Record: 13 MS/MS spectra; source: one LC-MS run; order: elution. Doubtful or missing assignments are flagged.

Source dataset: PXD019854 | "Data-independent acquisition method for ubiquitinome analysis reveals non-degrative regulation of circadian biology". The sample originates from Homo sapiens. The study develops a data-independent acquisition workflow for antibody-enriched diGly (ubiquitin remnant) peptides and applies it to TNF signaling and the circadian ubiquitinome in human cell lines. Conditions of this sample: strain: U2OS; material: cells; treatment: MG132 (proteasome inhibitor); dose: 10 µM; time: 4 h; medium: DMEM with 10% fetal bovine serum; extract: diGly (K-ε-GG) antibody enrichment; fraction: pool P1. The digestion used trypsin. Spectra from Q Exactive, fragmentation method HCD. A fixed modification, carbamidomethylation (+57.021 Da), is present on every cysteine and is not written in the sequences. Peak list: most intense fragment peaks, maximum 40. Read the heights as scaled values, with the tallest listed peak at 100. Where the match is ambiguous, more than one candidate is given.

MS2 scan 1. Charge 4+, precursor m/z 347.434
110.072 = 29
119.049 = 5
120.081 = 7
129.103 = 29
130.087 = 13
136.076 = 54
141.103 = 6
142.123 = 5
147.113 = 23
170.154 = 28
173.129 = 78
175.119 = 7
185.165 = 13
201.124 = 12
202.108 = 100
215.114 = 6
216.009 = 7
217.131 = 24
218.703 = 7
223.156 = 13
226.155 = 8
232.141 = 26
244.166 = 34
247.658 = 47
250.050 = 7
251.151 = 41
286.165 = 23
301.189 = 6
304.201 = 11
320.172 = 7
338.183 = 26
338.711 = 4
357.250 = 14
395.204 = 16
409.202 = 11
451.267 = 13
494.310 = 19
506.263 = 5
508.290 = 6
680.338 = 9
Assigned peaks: 110.072: immonium H, 136.076: immonium Y, 175.119: y1, 185.165: a2, 215.114: y2-NH3, 232.141: y2, 395.204: y3, 409.202: y7(2+), 508.290: y4, 680.338: y6
Potential peptides:
* VLDK(gg)HGDIYGR, probability 99%
Modified residues: a diglycine remnant of ubiquitin on K4; Formula: C60H95N19O19; Calculated mass: 1385.7052 Da; Cleavages seen: 6 of 10; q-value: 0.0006; From protein: Ryanodine receptor 1 (RYR1, P21817); Protein's organism: Homo sapiens; Measured neutral mass: 1385.707 Da

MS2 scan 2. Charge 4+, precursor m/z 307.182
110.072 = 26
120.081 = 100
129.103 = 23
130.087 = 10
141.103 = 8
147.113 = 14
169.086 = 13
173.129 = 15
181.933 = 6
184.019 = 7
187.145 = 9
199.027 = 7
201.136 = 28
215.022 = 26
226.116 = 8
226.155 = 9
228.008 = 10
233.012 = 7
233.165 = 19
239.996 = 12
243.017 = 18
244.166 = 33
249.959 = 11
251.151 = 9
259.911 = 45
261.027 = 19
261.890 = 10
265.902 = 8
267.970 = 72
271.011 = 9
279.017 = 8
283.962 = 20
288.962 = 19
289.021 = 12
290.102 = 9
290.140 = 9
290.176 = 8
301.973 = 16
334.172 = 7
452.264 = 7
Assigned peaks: 110.072: immonium H, 120.081: immonium F, 129.103: y1-H2O, 130.087: y1-NH3, 147.113: y1, 226.155: y2-H2O, 233.165: a2, 244.166: y2, 452.264: y4
Potential peptides:
* FLATVK(gg)AHPK, probability 90%
Modified residues: a diglycine remnant of ubiquitin on K6; Formula: C57H92N16O14; Calculated mass: 1224.6979 Da; Cleavages seen: 3 of 9; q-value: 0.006; From protein: Cyclin-I (CCNI, Q14094); Protein's organism: Homo sapiens; Measured neutral mass: 1224.699 Da

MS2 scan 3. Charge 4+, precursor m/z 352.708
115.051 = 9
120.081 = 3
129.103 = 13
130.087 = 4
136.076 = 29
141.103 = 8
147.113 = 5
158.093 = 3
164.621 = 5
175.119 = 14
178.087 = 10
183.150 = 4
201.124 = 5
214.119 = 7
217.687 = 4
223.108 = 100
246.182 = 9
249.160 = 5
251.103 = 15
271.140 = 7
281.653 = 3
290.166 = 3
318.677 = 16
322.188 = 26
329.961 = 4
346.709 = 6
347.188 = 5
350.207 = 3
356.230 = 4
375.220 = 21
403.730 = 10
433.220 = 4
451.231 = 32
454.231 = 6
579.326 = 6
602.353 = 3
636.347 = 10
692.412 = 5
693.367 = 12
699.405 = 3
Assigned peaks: 158.093: y1-NH3, 175.119: y1, 201.124: b2, 356.230: y3-NH3
Potential peptides:
* VTAVEVGK(gg)HVVR, probability 60%
* something unlisted, probability 40%
Measured neutral mass: 1406.803 Da

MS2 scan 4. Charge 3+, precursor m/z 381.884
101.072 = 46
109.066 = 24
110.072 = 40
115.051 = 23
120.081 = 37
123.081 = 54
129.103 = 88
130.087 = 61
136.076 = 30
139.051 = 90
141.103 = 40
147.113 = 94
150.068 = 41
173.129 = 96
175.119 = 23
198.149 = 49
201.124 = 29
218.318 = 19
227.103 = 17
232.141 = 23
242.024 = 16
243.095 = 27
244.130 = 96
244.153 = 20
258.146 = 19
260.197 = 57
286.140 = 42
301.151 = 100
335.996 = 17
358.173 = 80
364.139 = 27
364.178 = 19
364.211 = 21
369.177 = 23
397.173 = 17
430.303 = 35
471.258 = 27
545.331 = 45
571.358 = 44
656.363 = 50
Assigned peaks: 101.072: immonium Q, 129.103: y1-H2O, 130.087: y1-NH3, 147.113: y1, 260.197: y2, 286.140: internal DGL, 358.173: b2, 430.303: y4, 471.258: b3, 545.331: y5, 656.363: y6-NH3
Potential peptides:
* K(gg)DIQDGLLK, probability 99%
Modified residues: a diglycine remnant of ubiquitin on K1; Formula: C49H86N14O17; Calculated mass: 1142.6295 Da; Cleavages seen: 6 of 8; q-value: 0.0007; From protein: Serine/threonine-protein kinase mTOR (MTOR, P42345); Protein's organism: Homo sapiens; Measured neutral mass: 1142.630 Da

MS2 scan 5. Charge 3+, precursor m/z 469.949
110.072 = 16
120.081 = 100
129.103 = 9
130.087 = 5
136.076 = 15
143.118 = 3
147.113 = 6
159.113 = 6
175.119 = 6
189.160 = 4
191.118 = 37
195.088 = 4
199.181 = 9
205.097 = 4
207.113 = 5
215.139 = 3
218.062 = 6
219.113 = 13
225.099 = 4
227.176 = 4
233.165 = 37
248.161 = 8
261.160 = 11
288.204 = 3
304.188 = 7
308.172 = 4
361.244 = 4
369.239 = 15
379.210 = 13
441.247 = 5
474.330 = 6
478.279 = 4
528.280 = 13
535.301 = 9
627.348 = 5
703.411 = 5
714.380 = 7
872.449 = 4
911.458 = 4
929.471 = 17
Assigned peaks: 110.072: immonium H, 129.103: y1-H2O, 130.087: y1-NH3, 147.113: y1, 195.088: b2, 248.161: y2, 308.172: b3, 361.244: y3, 379.210: b4, 474.330: y4, 478.279: b5, 535.301: b6
Potential peptides:
* HGLAVGANTILLTK, probability 99%
Modified residues: none; Formula: C63H110N18O18; Calculated mass: 1406.8245 Da; Cleavages seen: 9 of 13; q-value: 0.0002; From protein: Metal transporter CNNM4 (CNNM4, Q6P4Q7); Protein's organism: Homo sapiens; Measured neutral mass: 1406.825 Da

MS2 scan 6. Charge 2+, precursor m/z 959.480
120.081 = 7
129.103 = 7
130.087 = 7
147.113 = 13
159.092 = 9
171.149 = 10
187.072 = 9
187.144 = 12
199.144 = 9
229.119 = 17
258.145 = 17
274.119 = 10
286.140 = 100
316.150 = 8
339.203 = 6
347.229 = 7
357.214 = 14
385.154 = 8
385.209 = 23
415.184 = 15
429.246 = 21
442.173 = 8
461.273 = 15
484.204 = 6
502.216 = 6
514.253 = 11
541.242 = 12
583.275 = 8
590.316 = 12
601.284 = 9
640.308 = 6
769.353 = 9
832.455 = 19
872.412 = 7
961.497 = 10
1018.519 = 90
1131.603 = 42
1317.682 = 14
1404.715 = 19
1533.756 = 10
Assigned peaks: 129.103: y1-H2O, 130.087: y1-NH3, 147.113: y1, 159.092: immonium W, 171.149: internal VV-CO, 187.072: b2, 199.144: internal VV, 229.119: internal VE, 258.145: a3, 274.119: internal SW, 286.140: b3, 316.150: internal VES, 347.229: y3, 357.214: a4, 385.209: b4, 461.273: y4, 514.253: b5, 583.275: b6-H2O, 590.316: y5, 601.284: b6, 769.353: b7-H2O, 832.455: y6, 961.497: y7, 1018.519: y8, 1131.603: y9, 1317.682: y10, 1404.715: y11, 1533.756: y12
Potential peptides:
* ADVVESWIGEK(gg)ENSLK, probability 99%
Modified residues: a diglycine remnant of ubiquitin on K11; Formula: C83H132N22O30; Calculated mass: 1916.9480 Da; Cleavages seen: 13 of 15; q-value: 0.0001; From protein: Spectrin alpha chain, non-erythrocytic 1 (SPTAN1, Q13813); Protein's organism: Homo sapiens; Measured neutral mass: 1916.945 Da

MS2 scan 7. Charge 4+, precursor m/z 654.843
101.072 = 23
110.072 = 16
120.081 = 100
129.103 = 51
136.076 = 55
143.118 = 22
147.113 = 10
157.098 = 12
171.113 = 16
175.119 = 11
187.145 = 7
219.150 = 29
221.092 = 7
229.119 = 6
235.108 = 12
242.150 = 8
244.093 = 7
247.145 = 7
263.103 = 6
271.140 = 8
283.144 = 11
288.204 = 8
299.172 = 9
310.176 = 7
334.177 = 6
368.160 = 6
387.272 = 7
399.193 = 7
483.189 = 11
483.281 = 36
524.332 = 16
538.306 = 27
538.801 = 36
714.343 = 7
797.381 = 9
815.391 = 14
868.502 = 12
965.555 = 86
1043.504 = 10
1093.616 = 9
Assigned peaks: 101.072: immonium Q, 110.072: immonium H, 120.081: immonium F, 136.076: immonium Y, 143.118: internal GI-CO, 171.113: internal GI, 175.119: y1, 221.092: internal YG, 229.119: internal LD, 235.108: internal DF-CO, 242.150: internal IQ, 244.093: internal DQ, 263.103: internal DF, 288.204: y2, 299.172: internal GIQ, 334.177: internal YGI, 368.160: internal FYG, 387.272: y3, 399.193: b6-H2O(2+), 483.189: internal DFYG, 483.281: y9(2+), 524.332: y4, 538.306: y10-H2O(2+), 538.801: y10-NH3(2+), 714.343: b5, 797.381: b6-H2O, 815.391: b6, 868.502: y8, 965.555: y9, 1043.504: b8, 1093.616: y10
Potential peptides:
* LK(gg)DDQTLDFYGIQPGSTVHVLR, probability 99%
Modified residues: a diglycine remnant of ubiquitin on K2; Formula: C116H182N32O37; Calculated mass: 2615.3344 Da; Cleavages seen: 10 of 21; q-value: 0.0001; From protein: Ubiquitin-like protein 7 (UBL7, Q96S82); Protein's organism: Homo sapiens; Measured neutral mass: 2615.343 Da

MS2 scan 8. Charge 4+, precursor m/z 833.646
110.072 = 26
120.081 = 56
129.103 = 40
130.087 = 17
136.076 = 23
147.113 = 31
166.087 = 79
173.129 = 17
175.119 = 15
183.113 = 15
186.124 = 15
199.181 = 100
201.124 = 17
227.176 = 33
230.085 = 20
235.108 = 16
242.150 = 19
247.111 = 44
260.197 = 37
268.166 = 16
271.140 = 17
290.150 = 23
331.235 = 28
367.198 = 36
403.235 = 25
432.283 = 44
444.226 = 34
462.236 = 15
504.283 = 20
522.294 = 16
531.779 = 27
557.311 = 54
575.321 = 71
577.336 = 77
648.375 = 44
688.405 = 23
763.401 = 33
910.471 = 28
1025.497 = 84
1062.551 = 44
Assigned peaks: 120.081: immonium F, 129.103: y1-H2O, 130.087: y1-NH3, 136.076: immonium Y, 147.113: y1, 183.113: b2-CH4SO, 247.111: b2, 268.166: internal PLG, 367.198: y3, 577.336: y5, 648.375: y6, 763.401: y7, 910.471: y8, 1025.497: y9
Potential peptides:
* VM(ox)ETKPDK(gg)AVSIIECDM(ox)NVDFDAPLGYK, probability 45%
* VM(ox)ETK(gg)PDKAVSIIECDM(ox)NVDFDAPLGYK, probability 45%
From protein: Ubiquitin recognition factor in ER-associated degradation protein 1 (UFD1, Q92890); Protein's organism: Homo sapiens; Measured neutral mass: 3330.555 Da

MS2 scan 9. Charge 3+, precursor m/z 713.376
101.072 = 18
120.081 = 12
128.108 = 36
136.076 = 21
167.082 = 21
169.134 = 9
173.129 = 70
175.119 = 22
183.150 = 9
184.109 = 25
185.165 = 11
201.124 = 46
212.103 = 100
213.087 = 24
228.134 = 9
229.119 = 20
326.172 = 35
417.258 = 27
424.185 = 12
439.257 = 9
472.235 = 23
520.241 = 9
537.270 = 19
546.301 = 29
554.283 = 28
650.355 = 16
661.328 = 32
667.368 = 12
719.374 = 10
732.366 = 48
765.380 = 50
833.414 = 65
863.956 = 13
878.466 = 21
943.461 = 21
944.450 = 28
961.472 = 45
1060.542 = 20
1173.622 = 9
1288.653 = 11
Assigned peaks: 101.072: immonium Q, 173.129: a2, 175.119: y1, 184.109: internal PN-CO, 201.124: b2, 212.103: internal PN, 213.087: internal PD, 228.134: internal VQ, 229.119: internal DL, 326.172: internal PDL, 417.258: y2, 424.185: internal PNPD, 439.257: internal PDLL, 472.235: y7-H2O(2+), 537.270: internal PNPDL, 546.301: y3, 554.283: internal PDLLD, 650.355: internal PNPDLL, 661.328: y4, 667.368: internal PDLLDL, 719.374: b7-H2O, 732.366: y5, 833.414: y6, 863.956: y14(2+), 943.461: y7-H2O, 944.450: y7-NH3, 961.472: y7, 1060.542: y8, 1173.622: y9, 1288.653: y10
Potential peptides:
* VTPNPDLLDLVQTADEK(gg)R, probability 99%
Modified residues: a diglycine remnant of ubiquitin on K17; Formula: C91H152N26O33; Calculated mass: 2137.1015 Da; Cleavages seen: 12 of 17; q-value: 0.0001; From protein: Synaptopodin (SYNPO, Q8N3V7); Protein's organism: Homo sapiens; Measured neutral mass: 2137.106 Da

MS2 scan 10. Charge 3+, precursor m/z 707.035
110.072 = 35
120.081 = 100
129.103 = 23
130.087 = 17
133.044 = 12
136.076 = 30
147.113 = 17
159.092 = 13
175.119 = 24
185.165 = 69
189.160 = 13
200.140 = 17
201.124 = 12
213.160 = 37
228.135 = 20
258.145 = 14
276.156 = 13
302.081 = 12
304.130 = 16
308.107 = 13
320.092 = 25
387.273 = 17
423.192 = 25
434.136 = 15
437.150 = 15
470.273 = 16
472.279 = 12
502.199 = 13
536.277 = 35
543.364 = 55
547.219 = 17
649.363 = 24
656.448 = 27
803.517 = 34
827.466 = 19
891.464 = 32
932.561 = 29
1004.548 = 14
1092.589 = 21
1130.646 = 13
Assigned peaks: 129.103: y1-H2O, 130.087: y1-NH3, 147.113: y1, 258.145: y2-H2O, 276.156: y2, 302.081: b3-H2O, 320.092: b3, 423.192: y3, 434.136: b4, 470.273: internal LNK(gg), 472.279: y4-CH4SO, 536.277: y4, 547.219: b5, 649.363: y5, 827.466: y7-CH4SO, 891.464: y7, 1004.548: y8
Potential peptides:
* DGM(ox)NIVLNK(gg)INQILM(ox)EK, probability 99%
Modified residues: oxidation on M3, a diglycine remnant of ubiquitin on K9 and oxidation on M15; Formula: C89H155N25O30S2; Calculated mass: 2118.0813 Da; Cleavages seen: 10 of 16; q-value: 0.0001; From protein: Integrator complex subunit 3 (INTS3, Q68E01); Protein's organism: Homo sapiens; Measured neutral mass: 2118.083 Da

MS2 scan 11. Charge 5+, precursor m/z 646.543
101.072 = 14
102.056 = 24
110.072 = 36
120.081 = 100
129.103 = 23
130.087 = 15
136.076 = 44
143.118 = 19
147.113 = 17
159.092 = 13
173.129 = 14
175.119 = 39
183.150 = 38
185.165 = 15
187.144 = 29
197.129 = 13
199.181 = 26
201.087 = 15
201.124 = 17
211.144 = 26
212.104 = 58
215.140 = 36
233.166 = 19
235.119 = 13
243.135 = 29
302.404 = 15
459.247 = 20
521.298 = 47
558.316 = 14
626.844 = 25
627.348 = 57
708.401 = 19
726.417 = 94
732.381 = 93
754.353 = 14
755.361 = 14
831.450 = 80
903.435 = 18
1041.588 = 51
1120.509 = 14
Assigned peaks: 101.072: immonium Q, 102.056: immonium E, 110.072: immonium H, 120.081: immonium F, 175.119: y1, 183.150: internal PL-CO, 201.087: internal AE, 211.144: internal PL, 212.104: internal PN, 215.140: internal LE-CO, 235.119: internal PH, 243.135: internal LE, 459.247: y3, 521.298: y9(2+), 558.316: y4, 626.844: y11(2+), 627.348: b5, 708.401: b6-H2O, 726.417: b6, 732.381: y6, 831.450: y7, 1041.588: y9
Potential peptides:
* AK(gg)LAEVLEAVM(ox)PHLDQTPNPLVSSVFHR, probability 90%
Modified residues: a diglycine remnant of ubiquitin on K2 and oxidation on M11; Formula: C143H230N40O43S; Calculated mass: 3227.6761 Da; Cleavages seen: 9 of 27; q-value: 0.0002; From protein: Ubiquitin conjugation factor E4 A (UBE4A, Q14139); Protein's organism: Homo sapiens; Measured neutral mass: 3227.679 Da

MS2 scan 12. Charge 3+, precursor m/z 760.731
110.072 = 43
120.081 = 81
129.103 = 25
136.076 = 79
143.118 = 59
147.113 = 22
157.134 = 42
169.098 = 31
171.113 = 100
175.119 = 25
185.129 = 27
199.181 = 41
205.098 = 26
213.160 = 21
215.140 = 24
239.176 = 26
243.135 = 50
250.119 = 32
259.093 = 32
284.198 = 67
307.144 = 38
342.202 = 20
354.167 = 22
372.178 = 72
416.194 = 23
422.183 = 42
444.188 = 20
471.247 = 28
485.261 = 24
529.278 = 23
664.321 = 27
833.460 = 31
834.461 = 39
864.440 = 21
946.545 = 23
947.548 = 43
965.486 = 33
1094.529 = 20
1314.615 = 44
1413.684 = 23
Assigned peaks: 136.076: immonium Y, 143.118: a2, 171.113: b2, 175.119: y1, 284.198: b3, 342.202: internal ELV, 354.167: internal IEE-H2O, 372.178: internal IEE, 422.183: y3, 471.247: internal EELV, 485.261: internal IIEE, 664.321: y4, 864.440: y6, 965.486: y7, 1094.529: y8, 1314.615: y10, 1413.684: y11
Potential peptides:
* VAIIEELVVGYETSLK(gg)SCR, probability 90%
Modified residues: a diglycine remnant of ubiquitin on K16; Formula: C99H166N26O33S; Calculated mass: 2279.1831 Da; Cleavages seen: 10 of 18; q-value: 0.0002; From protein: N-alpha-acetyltransferase 15, NatA auxiliary subunit (NAA15, Q9BXJ9); Protein's organism: Homo sapiens; Measured neutral mass: 2279.171 Da

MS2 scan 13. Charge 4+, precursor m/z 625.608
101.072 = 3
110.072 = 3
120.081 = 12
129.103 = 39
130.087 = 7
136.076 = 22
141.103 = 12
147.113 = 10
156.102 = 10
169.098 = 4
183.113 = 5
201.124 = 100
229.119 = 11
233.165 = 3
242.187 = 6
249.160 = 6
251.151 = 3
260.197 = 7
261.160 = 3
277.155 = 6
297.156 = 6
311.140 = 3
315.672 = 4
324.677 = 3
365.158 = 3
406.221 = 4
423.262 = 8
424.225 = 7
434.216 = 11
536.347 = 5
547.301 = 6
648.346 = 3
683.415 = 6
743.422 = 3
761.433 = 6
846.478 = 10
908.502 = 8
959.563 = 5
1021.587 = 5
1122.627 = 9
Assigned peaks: 101.072: immonium Q, 110.072: immonium H, 120.081: immonium F, 129.103: y1-H2O, 130.087: y1-NH3, 136.076: immonium Y, 141.103: internal PA-CO, 147.113: y1, 169.098: internal PA, 201.124: a2, 229.119: b2, 233.165: internal LF-CO, 242.187: y2-H2O, 249.160: internal YL-CO, 251.151: internal HI, 260.197: y2, 261.160: internal LF, 277.155: internal YL, 297.156: internal PAQ, 311.140: internal YF, 423.262: y3, 424.225: internal LYF, 434.216: internal PAQH, 536.347: y4, 547.301: internal PAQHI, 648.346: internal PAQHIT, 683.415: y5, 846.478: y6, 959.563: y7, 1122.627: y8
Potential peptides:
* DIPAQHITLFLKYLYFLYLK, probability 90%
Modified residues: none; Formula: C126H187N25O28; Calculated mass: 2498.3977 Da; Cleavages seen: 9 of 19; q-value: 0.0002; From protein: Nucleolar protein 11 (NOL11, Q9H8H0); Protein's organism: Homo sapiens; Measured neutral mass: 2498.403 Da